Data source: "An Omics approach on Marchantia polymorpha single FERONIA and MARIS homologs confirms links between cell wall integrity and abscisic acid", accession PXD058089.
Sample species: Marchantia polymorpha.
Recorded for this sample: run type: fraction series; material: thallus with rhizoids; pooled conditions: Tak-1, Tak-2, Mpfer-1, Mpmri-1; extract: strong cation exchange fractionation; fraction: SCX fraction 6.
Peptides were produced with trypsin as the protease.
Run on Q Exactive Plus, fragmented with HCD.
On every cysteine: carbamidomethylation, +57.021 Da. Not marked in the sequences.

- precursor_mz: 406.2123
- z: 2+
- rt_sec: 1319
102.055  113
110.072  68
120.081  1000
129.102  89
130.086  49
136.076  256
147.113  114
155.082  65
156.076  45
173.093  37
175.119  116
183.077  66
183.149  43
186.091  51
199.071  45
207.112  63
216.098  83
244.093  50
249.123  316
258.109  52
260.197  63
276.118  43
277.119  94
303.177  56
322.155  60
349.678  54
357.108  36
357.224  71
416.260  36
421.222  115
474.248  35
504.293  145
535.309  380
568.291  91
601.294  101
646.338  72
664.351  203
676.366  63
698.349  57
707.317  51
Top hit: FESSTLK
Estimated confidence: good
Other contenders: none
Modified residues: none | Chemical formula: C36H58N8O13 | Theoretical neutral mass: 810.4123 Da | Precursor mass error: -2.8 ppm | Explained intensity: 57% | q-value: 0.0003 | Protein: EF-hand domain-containing protein (AXG93_4620s1440, A0A176VWZ9)
Fragment ions: [(120.081, "immonium F"), (535.309, "y5"), (249.123, "a2"), (664.351, "y6"), (147.113, "y1"), (102.055, "immonium E"), (277.119, "b2"), (129.102, "y1-H2O"), (646.338, "y6-H2O"), (260.197, "y2"), (258.109, "internal SST-H2O"), (130.086, "y1-NH3"), (276.118, "internal SST")]